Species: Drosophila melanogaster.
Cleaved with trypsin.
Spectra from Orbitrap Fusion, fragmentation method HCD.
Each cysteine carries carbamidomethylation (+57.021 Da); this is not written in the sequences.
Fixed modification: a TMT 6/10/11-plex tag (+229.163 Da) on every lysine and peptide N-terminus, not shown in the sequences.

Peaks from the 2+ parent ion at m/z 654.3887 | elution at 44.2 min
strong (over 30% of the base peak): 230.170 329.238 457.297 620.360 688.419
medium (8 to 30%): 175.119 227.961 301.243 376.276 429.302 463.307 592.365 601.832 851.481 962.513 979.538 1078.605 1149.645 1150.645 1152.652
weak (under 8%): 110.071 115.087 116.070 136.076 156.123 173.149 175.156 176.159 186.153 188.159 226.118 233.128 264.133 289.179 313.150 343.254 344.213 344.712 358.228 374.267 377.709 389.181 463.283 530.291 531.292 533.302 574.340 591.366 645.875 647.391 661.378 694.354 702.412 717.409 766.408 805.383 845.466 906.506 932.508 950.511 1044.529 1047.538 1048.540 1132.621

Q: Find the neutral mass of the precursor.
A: The calculation (m/z − 1.00728) × 2 returns 1306.763 Da.

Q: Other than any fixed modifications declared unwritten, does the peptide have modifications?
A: No, none.

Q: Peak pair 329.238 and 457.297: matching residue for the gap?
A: The gap comes to 128.059. The residue that fits is glutamine (Q), residue mass 128.059.

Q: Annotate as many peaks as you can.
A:
* 376.276 = y1
* 463.307 = y2
* 591.366 = y3
* 688.419 = y4
* 344.712 = y4(2+)
* 851.481 = y5
* 979.538 = y6
* 329.238 = b1
* 457.297 = b2
* 620.360 = b3
* 717.409 = b4
* 845.466 = b5
* 932.508 = b6
* 574.340 = y3-17
* 962.513 = y6-17
* 301.243 = a1
* 429.302 = a2
* 592.365 = a3
* 645.875 = precursor-17(2+)
* 226.118 = int PQ
* 313.150 = int PQS
* 389.181 = int QYP
* 136.076 = imm(Y)
* 230.170 = cleaved tag

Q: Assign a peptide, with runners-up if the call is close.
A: VQYPQSK 99%

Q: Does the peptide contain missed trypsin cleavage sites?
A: No, none.

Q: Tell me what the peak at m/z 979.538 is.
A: The signal at m/z 979.538 is annotated y6: the last 6 residues (QYPQSK), charge 1+.

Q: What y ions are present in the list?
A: y1, y2, y3, y4, y5 and y6.